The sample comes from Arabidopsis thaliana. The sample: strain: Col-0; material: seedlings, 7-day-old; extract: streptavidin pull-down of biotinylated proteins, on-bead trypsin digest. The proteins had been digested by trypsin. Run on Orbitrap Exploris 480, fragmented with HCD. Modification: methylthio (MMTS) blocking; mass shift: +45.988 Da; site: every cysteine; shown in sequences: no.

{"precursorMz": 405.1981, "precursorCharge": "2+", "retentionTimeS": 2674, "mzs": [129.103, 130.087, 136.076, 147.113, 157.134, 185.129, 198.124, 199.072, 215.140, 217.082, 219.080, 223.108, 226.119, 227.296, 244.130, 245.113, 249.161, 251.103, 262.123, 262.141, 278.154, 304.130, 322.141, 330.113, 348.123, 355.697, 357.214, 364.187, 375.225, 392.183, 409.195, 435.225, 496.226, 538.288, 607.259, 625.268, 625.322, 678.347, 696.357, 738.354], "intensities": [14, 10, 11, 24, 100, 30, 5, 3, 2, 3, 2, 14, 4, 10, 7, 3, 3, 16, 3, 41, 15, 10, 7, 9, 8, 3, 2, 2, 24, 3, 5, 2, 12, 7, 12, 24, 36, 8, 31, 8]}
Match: ALESMMK, 99%
Formula: C33H60N8O11S2
Monoisotopic mass: 808.3823 Da
Precursor mass error: -0.8 ppm
Explained intensity: 54%
Backbone bonds with an ion: 6 of 6
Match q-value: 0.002
Marked peaks: [(157.134, "a2"), (185.129, "b2"), (147.113, "y1"), (625.268, "y5"), (278.154, "y2"), (129.103, "y1-H2O"), (496.226, "y4"), (607.259, "y5-H2O"), (304.130, "y5-H2O^2"), (130.087, "y1-NH3"), (330.113, "internal-ESM-H2O"), (348.123, "internal-ESM"), (738.354, "y6"), (409.195, "y3"), (199.072, "internal-ES-H2O"), (217.082, "internal-ES"), (219.080, "internal-SM")]